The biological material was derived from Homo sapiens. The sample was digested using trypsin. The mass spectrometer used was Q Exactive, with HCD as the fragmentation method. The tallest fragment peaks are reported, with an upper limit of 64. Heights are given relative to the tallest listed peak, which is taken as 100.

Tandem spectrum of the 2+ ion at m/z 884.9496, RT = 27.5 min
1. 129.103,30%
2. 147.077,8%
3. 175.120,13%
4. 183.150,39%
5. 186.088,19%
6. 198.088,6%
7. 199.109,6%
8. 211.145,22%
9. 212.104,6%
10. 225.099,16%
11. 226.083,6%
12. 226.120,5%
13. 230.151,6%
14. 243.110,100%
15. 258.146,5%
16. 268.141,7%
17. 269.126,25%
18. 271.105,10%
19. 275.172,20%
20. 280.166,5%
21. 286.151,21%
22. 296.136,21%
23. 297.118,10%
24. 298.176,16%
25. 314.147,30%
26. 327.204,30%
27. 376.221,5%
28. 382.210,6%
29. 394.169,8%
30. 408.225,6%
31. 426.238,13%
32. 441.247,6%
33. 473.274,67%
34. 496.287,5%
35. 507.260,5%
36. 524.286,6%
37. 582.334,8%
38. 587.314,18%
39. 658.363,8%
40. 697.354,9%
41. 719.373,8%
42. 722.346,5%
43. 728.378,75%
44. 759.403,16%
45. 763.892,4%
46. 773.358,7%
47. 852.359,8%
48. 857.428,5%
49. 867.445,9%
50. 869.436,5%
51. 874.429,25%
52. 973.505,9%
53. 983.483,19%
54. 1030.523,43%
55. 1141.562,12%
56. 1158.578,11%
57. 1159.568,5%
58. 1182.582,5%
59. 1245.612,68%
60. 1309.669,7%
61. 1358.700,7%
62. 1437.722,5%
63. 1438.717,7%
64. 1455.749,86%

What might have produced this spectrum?
  ANGAPISQGVDTANPTKQ: 0.98

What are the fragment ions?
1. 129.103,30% none
2. 147.077,8% y1
3. 175.120,13% none
4. 183.150,39% internal PI-CO
5. 186.088,19% b2
6. 198.088,6% none
7. 199.109,6% internal PT
8. 211.145,22% internal PI
9. 212.104,6% internal NP
10. 225.099,16% b3-H2O
11. 226.083,6% b3-NH3
12. 226.120,5% internal GAP
13. 230.151,6% internal TK
14. 243.110,100% b3
15. 258.146,5% y2-NH3
16. 268.141,7% none
17. 269.126,25% none
18. 271.105,10% none
19. 275.172,20% y2
20. 280.166,5% internal PIS-H2O
21. 286.151,21% a4
22. 296.136,21% b4-H2O
23. 297.118,10% b4-NH3
24. 298.176,16% internal PIS
25. 314.147,30% b4
26. 327.204,30% internal PTK
27. 376.221,5% y3
28. 382.210,6% none
29. 394.169,8% none
30. 408.225,6% none
31. 426.238,13% internal PISQ
32. 441.247,6% internal NPTK
33. 473.274,67% y4
34. 496.287,5% a6
35. 507.260,5% b6-NH3
36. 524.286,6% b6
37. 582.334,8% none
38. 587.314,18% y5
39. 658.363,8% none
40. 697.354,9% none
41. 719.373,8% y14-H2O²⁺
42. 722.346,5% b8-NH3
43. 728.378,75% y14²⁺
44. 759.403,16% y7
45. 763.892,4% y15²⁺
46. 773.358,7% none
47. 852.359,8% none
48. 857.428,5% none
49. 867.445,9% none
50. 869.436,5% none
51. 874.429,25% y8
52. 973.505,9% y9
53. 983.483,19% none
54. 1030.523,43% y10
55. 1141.562,12% y11-NH3
56. 1158.578,11% y11
57. 1159.568,5% none
58. 1182.582,5% b13
59. 1245.612,68% y12
60. 1309.669,7% none
61. 1358.700,7% y13
62. 1437.722,5% none
63. 1438.717,7% y14-NH3
64. 1455.749,86% y14

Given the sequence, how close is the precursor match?
The error is +5.4 ppm relative to the theoretical m/z of 884.9448.

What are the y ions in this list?
y1, y2, y3, y4, y5, y7, y8, y9, y10, y11, y12, y13, y14 and y15.